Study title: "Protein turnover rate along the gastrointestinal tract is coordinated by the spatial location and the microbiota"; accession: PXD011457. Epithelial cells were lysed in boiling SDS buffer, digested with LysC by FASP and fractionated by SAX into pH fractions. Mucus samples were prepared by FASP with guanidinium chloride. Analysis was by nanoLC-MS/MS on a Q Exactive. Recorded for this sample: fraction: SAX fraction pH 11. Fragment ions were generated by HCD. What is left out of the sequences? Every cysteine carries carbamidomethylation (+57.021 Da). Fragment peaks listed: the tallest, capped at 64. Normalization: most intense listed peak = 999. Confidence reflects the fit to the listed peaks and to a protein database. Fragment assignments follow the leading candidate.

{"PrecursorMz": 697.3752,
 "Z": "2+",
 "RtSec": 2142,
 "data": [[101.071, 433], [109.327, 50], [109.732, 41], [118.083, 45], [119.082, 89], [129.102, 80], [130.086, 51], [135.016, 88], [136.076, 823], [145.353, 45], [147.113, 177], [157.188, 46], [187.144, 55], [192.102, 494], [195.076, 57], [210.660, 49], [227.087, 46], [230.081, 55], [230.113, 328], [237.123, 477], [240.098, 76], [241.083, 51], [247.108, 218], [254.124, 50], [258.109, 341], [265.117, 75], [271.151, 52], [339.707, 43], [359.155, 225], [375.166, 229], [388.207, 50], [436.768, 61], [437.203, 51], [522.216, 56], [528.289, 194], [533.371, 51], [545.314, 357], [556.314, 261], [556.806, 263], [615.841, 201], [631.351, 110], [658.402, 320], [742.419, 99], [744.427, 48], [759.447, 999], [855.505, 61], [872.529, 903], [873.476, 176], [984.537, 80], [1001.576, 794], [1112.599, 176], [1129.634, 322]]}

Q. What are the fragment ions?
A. {"imm. Q": 101.071, "y1-H2O": 129.102, "y1-NH3": 130.086, "imm. Y": 136.076, "y1": 147.113, "int. TQ": 230.113, "a2": 237.123, "int. QE-H2O": 240.098, "b2-H2O": 247.108, "int. QE": 258.109, "b2": 265.117, "int. NR": 271.151, "int. TQE": 359.155, "b3-H2O": 375.166, "y7 2+": 436.768, "b4": 522.216, "y4-NH3": 528.289, "y4": 545.314, "y9-H2O 2+": 556.314, "y9-NH3 2+": 556.806, "y10 2+": 615.841, "y5": 658.402, "y6-NH3": 742.419, "y6": 759.447, "y7-NH3": 855.505, "y7": 872.529, "y8-NH3": 984.537, "y8": 1001.576, "y9-NH3": 1112.599, "y9": 1129.634}

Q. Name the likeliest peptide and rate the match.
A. YTQELTLNRQK [0.99]

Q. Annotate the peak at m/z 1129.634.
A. m/z 1129.634 is y9: the last 9 residues (QELTLNRQK), charge 1+.

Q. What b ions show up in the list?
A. b2 and b4.